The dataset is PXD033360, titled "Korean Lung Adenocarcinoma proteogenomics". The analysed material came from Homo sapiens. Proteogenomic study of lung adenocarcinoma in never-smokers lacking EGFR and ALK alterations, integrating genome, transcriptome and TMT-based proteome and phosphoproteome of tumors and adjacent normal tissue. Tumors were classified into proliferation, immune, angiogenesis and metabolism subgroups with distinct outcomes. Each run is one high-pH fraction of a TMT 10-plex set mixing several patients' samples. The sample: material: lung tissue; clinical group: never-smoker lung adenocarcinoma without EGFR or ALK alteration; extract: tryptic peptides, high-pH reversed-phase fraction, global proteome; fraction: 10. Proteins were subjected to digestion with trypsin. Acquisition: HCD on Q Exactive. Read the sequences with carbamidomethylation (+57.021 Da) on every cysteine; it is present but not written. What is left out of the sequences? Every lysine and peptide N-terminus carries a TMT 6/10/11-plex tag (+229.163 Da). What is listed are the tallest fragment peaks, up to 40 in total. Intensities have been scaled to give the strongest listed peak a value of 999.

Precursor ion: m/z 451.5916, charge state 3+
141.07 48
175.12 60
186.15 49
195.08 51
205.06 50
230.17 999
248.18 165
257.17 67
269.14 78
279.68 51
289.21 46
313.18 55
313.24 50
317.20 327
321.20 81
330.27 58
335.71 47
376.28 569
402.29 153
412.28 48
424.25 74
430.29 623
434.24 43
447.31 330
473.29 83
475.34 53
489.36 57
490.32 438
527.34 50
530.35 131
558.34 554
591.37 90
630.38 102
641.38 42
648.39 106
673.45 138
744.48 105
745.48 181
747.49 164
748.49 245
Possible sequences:
1. SLQM(+15.99)GTNK [confident, 99%]
Chemical formula: C51[13C]8H103N13[15N]2O18S; Matched intensity: 65%; Precursor neutral mass: 1351.753 Da
Matched peaks:
141.07 48 ?
175.12 60 ?
186.15 49 ?
195.08 51 ?
205.06 50 internal M(+15.99)G
230.17 999 whole tag
248.18 165 ?
257.17 67 ?
269.14 78 ?
279.68 51 ?
289.21 46 a1
313.18 55 ?
313.24 50 ?
317.20 327 b1
321.20 81 ?
330.27 58 ?
335.71 47 ?
376.28 569 y1
402.29 153 a2
412.28 48 b2-H2O
424.25 74 ?
430.29 623 b2
434.24 43 ?
447.31 330 ?
473.29 83 y2-NH3
475.34 53 ?
489.36 57 ?
490.32 438 y2
527.34 50 ?
530.35 131 a3
558.34 554 b3
591.37 90 y3
630.38 102 y4-H2O
641.38 42 b4-CH4SO
648.39 106 y4
673.45 138 ?
744.48 105 ?
745.48 181 ?
747.49 164 ?
748.49 245 ?